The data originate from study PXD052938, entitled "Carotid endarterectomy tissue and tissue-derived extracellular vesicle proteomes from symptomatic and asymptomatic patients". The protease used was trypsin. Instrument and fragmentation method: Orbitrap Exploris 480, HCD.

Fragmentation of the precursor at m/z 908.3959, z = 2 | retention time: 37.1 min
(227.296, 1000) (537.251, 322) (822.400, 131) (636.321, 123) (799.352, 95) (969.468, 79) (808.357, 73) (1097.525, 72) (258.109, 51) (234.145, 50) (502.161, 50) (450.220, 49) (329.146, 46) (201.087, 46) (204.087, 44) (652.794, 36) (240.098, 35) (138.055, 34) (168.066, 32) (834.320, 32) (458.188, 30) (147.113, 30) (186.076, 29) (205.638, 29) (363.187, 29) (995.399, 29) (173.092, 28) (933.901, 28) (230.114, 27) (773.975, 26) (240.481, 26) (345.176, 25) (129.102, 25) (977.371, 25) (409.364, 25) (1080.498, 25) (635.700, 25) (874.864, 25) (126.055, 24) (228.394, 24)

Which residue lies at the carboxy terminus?
Lysine (K).

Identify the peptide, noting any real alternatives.
AEQEGGM(+15.99)QFWVSSESK (99%)

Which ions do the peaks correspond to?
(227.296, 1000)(?) (537.251, 322)(y5) (822.400, 131)(y7) (636.321, 123)(y6) (799.352, 95)(y14-H2O^2) (969.468, 79)(y8) (808.357, 73)(y14^2) (1097.525, 72)(y9) (258.109, 51)(EQ internal) (234.145, 50)(y2) (502.161, 50)(?) (450.220, 49)(y4) (329.146, 46)(b3) (201.087, 46)(b2) (204.087, 44)(?) (652.794, 36)(?) (240.098, 35)(EQ-H2O internal) (138.055, 34)(?) (168.066, 32)(?) (834.320, 32)(?) (458.188, 30)(b4) (147.113, 30)(y1) (186.076, 29)(?) (205.638, 29)(?) (363.187, 29)(y3) (995.399, 29)(?) (173.092, 28)(a2) (933.901, 28)(?) (230.114, 27)(EQ-CO internal) (773.975, 26)(?) (240.481, 26)(?) (345.176, 25)(y3-H2O) (129.102, 25)(y1-H2O) (977.371, 25)(b9-NH3) (409.364, 25)(?) (1080.498, 25)(y9-NH3) (635.700, 25)(?) (874.864, 25)(?) (126.055, 24)(?) (228.394, 24)(?)